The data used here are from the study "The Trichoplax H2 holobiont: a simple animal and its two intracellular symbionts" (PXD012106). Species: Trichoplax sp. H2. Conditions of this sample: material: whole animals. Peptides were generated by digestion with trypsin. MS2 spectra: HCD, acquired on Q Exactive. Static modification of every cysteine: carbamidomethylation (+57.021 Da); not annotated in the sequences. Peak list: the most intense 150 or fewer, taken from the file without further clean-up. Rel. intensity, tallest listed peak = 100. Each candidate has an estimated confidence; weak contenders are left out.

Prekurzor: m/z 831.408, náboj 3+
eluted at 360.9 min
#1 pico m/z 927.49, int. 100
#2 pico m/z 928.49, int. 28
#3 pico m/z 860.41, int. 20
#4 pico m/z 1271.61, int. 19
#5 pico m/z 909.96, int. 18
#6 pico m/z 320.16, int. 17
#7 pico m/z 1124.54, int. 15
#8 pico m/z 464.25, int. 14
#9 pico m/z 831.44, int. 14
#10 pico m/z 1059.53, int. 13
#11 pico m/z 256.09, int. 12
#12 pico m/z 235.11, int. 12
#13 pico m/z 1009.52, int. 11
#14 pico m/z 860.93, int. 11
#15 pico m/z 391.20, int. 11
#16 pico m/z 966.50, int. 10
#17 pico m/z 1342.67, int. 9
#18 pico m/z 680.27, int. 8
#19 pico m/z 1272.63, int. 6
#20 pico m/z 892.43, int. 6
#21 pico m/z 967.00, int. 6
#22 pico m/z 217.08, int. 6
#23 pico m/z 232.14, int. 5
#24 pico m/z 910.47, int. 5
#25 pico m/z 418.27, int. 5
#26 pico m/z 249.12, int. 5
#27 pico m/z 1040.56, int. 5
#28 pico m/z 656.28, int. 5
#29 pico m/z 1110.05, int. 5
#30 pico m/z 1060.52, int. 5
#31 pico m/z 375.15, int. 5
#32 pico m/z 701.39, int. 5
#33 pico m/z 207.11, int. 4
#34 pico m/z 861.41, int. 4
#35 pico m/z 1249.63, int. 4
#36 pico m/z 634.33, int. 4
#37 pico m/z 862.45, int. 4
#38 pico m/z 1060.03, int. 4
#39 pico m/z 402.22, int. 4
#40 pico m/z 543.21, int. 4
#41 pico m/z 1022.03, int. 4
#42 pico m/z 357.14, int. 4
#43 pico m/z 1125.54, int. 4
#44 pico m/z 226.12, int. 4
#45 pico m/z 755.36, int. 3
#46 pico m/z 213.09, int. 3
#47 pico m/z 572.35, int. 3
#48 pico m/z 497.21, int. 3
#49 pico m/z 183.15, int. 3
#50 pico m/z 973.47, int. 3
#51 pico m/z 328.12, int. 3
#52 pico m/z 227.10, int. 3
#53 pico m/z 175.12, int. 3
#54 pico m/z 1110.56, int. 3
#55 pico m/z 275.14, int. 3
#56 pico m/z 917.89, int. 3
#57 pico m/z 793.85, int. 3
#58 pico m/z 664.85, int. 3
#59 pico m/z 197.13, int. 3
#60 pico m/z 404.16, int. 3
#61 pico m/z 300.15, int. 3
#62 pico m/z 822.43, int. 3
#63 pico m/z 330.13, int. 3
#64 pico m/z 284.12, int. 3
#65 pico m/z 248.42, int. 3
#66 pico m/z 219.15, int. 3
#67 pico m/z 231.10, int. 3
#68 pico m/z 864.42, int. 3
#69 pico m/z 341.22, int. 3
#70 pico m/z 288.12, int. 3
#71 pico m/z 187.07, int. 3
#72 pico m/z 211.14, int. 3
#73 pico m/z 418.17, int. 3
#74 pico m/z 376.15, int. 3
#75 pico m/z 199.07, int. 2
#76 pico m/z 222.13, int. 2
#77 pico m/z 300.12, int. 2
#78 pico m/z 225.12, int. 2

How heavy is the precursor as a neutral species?
It is 2491.202 Da, since (m/z − 1.00728) × 3 gives that value.

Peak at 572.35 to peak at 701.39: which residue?
The peaks are 129.04 apart, matching glutamate (E) with residue mass 129.04.

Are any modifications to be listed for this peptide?
No.

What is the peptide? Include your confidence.
GSETGELVFEDCKIPEENILGR
Confidence: very high, 99%

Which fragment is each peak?
175.12  y(1)
183.15  int IP-CO
187.07  int GE
199.07  int SE-H2O
211.14  int IP
213.09  int ET-H2O
217.08  int SE
227.10  int PE
231.10  int ET
232.14  y(2)
256.09  b(3)-H2O
288.12  int ETG
300.15  int GEL
341.22  int NIL
357.14  b(4)-H2O
375.15  b(4)
402.22  int CKI
404.16  int DCK
464.25  y(8)++
543.21  b(6)-H2O
572.35  y(5)
656.28  b(7)-H2O
664.85  y(11)++
701.39  y(6)
755.36  b(8)-H2O
860.41  y(14)++
909.96  y(15)++
910.47  y(15)++ isotope
927.49  y(8)
928.49  y(8) isotope
966.50  y(16)++
967.00  y(16)++ isotope
1022.03  y(17)-H2O++
1040.56  y(9)
1059.53  y(18)++
1060.03  y(18)++ isotope
1110.05  y(19)++
1110.56  y(19)++ isotope

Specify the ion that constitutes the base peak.
The ion observed at m/z 927.49 is y(8). It represents the last 8 residues (PEENILGR), charge 1+.

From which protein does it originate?
Isovaleryl-CoA dehydrogenase, mitochondrial (TRIADDRAFT_58314, B3S1J6, Trichoplax adhaerens), residues 240 to 261.

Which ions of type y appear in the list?
y1, y2, y5, y6, y8, y9, y11, y14, y15, y16, y18 and y19.

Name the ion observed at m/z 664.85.
Identity of m/z 664.85: y(11)++ - the last 11 residues (CKIPEENILGR), charge 2+.